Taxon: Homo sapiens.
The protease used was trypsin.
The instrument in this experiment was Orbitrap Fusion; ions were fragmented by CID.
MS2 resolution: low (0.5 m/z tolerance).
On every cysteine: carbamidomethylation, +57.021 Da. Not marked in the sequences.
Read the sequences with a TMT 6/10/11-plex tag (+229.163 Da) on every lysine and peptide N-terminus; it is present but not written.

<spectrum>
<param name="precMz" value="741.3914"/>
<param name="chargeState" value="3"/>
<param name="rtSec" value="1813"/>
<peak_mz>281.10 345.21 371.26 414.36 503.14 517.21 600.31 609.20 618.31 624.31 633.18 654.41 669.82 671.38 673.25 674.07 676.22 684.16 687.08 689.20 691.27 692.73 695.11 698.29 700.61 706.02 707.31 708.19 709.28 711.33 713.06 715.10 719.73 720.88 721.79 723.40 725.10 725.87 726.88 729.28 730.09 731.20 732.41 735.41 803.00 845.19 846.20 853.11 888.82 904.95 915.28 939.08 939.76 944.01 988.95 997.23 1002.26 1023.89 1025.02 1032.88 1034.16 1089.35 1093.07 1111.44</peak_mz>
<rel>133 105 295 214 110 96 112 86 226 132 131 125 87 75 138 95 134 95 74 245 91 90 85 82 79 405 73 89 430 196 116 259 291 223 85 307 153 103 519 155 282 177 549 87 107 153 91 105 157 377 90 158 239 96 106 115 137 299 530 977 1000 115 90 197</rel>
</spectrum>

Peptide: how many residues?
17 amino acid residues.

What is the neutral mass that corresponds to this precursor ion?
It comes to 2221.152 Da, via (m/z − 1.00728) × 3.

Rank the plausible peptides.
DTATLNCQSSGSKPAAR (99%)

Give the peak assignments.
345.21 b1
414.36 y4
517.21 b3
600.31 b4-H2O or y10-H2O^2
609.20 y10^2
618.31 b4
654.41 b10^2
689.20 y11^2
803.00 y13^2
888.82 y15^2
904.95 b13^2
939.76 y16^2
988.95 b15^2
1025.02 b16^2

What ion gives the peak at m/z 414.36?
Identity of m/z 414.36: y4 - the last 4 residues (PAAR), charge 1+.

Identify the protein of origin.
Cell adhesion molecule 3 (CADM3, Q8N126), residues 146 to 162.

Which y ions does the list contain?
y4, y10, y11, y13, y15 and y16.

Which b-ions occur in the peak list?
b1, b3, b4, b10, b13, b15 and b16.